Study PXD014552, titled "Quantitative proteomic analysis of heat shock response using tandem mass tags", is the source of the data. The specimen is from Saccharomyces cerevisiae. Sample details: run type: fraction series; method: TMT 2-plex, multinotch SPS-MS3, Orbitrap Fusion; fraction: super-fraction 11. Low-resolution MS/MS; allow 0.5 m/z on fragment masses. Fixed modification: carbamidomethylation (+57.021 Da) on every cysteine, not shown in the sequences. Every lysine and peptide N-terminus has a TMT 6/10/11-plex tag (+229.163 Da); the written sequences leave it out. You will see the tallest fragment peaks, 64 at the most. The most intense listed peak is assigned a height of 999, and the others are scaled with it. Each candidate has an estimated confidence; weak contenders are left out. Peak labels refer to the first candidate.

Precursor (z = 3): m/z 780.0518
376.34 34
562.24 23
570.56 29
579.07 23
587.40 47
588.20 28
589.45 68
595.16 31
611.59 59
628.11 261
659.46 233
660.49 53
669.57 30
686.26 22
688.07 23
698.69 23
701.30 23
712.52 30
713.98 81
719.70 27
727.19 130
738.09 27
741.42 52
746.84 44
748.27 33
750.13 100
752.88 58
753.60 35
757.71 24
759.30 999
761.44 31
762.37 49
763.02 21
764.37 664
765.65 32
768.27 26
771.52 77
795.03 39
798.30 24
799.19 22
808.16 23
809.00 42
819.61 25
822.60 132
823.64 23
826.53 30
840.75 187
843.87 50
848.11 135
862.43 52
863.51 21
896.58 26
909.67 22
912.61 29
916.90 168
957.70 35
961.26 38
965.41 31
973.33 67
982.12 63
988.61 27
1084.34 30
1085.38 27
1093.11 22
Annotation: y1 +K = 376.34; y3 +GE = 562.24; y4 +P = 659.46; y5 +Y = 822.60; b8²⁺ = 628.11; b10²⁺ +M[+15.9949]D = 759.30; b11²⁺ +Y = 840.75; b10-H2O²⁺ = 750.13; y4 isotope = 660.49; y5 isotope = 823.64
ID: RSDLQFYDM[+15.9949]DYPGEK
Confidence in the match: 98%
PTMs: oxidation on M9
Theoretical neutral mass: 2337.1353 Da
Precursor error: -0.7 ppm
Share of listed intensity explained: 41%
Bonds covered: 5 of 14
Taxon: Saccharomyces cerevisiae
Precursor neutral mass: 2337.134 Da
Residues the ladder does not order: R1-D8, M9-D10, G13-E14